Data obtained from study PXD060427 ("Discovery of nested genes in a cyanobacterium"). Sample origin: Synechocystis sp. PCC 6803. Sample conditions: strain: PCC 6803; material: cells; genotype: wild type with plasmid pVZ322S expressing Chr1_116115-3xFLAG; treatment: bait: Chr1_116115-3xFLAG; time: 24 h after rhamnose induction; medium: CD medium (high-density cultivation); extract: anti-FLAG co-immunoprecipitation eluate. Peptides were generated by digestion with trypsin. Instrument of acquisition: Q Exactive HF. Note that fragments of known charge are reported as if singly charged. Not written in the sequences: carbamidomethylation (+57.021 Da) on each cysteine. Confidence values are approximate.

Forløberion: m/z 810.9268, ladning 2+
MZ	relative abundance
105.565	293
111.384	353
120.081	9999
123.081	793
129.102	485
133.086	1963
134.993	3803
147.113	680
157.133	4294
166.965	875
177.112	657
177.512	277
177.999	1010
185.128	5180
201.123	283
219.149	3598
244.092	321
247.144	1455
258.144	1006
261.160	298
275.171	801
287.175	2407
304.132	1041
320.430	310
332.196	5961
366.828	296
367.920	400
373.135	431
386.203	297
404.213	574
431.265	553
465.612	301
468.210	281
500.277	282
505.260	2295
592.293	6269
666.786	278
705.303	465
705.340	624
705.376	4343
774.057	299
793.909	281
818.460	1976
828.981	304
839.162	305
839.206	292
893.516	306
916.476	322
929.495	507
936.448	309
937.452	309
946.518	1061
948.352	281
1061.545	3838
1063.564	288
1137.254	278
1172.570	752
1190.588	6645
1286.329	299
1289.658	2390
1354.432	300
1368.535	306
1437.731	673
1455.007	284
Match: ALFVEDQLLSTEQK, probability 0.99
Modifications: none; Formula: C72H117N17O25; Calculated monoisotopic mass: 1619.8407 Da; Backbone bonds with an ion: 12 of 13; Source protein: D-alanyl-D-alanine carboxypeptidase (slr1924, P74474); Protein positions: 284-297; Protein's organism: Synechocystis sp.
Ion assignments:
- 120.08: immonium F
- 129.10: y1-18
- 147.11: y1
- 157.13: a2
- 185.13: b2
- 201.12: internal LS
- 219.15: internal FV-28
- 244.09: internal DQ
- 247.14: internal FV
- 258.14: y2-17
- 261.16: internal LF
- 275.17: y2
- 332.20: b3
- 373.14: internal EDQ
- 386.20: y3-18
- 404.21: y3
- 431.27: b4
- 505.26: y4
- 592.29: y5
- 705.38: y6
- 818.46: y7
- 916.48: b8
- 929.50: y8-17
- 946.52: y8
- 1061.55: y9
- 1172.57: y10-18
- 1190.59: y10
- 1289.66: y11